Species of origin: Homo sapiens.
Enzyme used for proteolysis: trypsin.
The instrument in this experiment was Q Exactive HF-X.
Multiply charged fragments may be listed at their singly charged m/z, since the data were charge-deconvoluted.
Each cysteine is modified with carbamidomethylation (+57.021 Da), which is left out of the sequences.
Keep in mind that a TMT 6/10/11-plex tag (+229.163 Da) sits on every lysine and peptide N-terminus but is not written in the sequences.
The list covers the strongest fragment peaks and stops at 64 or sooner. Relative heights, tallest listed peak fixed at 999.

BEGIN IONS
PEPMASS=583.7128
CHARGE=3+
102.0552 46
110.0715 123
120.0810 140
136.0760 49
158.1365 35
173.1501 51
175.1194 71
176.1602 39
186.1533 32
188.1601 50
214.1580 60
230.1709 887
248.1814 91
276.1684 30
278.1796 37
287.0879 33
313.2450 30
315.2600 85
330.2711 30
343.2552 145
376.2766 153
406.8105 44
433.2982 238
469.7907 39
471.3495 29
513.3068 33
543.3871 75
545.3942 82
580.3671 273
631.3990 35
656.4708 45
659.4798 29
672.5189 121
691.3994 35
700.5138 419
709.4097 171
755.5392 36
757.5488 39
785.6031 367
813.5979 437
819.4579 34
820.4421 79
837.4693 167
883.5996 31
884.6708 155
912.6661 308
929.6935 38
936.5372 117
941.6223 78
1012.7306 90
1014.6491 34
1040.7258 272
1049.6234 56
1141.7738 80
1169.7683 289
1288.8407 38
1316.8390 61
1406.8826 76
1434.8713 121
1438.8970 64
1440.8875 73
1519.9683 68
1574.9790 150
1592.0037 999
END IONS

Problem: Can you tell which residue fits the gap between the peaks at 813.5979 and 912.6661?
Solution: gap=99.0682; residue=valine (V); residue mass=99.0684

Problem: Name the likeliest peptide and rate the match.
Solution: LKIVQEFGK
Conf.: 99%

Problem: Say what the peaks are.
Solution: y1 376.2766 | y2 433.2982 | y3 580.3671 | y4 709.4097 | y5 837.4693 | y6 936.5372 | y7 1049.6234 | y8 1406.8826 | b1 343.2552 | b2 700.5138 | b3 813.5979 | b4 912.6661 | b5 1040.7258 | b6 1169.7683 | b7 1316.8390 | y4-H2O 691.3994 | y5-H2O 819.4579 | y5-NH3 820.4421 | a1 315.2600 | a2 672.5189 | a3 785.6031 | a4 884.6708 | a5 1012.7306 | a6 1141.7738 | a7 1288.8407 | int KI 471.3495 | E immonium 102.0552 | F immonium 120.0810 | whole tag 230.1709

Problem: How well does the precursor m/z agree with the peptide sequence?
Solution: Expected m/z 583.7129; deviation -0.2 ppm.

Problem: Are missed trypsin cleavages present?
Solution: 1 (after K2).